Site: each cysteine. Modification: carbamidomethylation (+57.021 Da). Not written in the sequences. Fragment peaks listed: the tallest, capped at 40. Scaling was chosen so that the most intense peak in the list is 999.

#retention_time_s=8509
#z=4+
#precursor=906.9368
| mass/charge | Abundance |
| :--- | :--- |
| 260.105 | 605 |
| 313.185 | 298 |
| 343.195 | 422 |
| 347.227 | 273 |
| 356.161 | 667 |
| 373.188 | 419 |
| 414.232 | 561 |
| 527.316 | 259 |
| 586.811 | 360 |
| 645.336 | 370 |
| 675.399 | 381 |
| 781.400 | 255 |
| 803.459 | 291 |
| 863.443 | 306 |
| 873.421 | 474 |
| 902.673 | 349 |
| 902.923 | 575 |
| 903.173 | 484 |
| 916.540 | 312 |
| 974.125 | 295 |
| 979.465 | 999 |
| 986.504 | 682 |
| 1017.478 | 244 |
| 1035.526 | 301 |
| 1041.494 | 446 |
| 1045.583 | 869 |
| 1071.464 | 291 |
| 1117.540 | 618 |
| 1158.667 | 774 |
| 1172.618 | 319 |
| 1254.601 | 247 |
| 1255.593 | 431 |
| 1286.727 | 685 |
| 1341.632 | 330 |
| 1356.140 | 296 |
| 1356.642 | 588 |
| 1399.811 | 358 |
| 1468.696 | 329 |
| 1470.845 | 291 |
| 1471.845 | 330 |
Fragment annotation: 645.336 is y5; 873.421 is y7; 986.504 is y8; 1117.540 is y9; 1254.601 is y10; 1341.632 is y11; 1356.140 is y22^2+; 1468.696 is y24^2+; 979.465 is y24^3+; 1017.478 is y25^3+; 260.105 is b2; 373.188 is b3; 356.161 is b3-NH3; 902.673 is precursor-NH3^4+; 902.923 is precursor-NH3^4+ isotope; 903.173 is precursor-NH3^4+ 2nd isotope; 1356.642 is y22^2+ isotope
Leading candidate: QMIMANPQMQQLMERNPEISHMLNNPELMR
Est. probability: 90%
Mods: none
Monoisotopic mass: 3623.6962 Da
Error: +6.0 ppm
Explained intensity: 48%
Bonds covered: 11 of 29
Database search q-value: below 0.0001
From protein: Ubiquilin-4 (UBQLN4, A0A671V679)
Position in protein: 223-252
Organism: Sparus aurata
Residues whose order the peaks leave open: Q1-M2, M4-A5, P7-Q8, M9-I19, P26-R30

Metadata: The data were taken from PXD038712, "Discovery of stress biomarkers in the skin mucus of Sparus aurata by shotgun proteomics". Sample from Sparus aurata. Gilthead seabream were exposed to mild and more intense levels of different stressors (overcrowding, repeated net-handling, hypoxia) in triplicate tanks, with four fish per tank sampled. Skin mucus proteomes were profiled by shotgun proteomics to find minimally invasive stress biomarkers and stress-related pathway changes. The peptides come from proteins digested with trypsin. MS used: Q Exactive.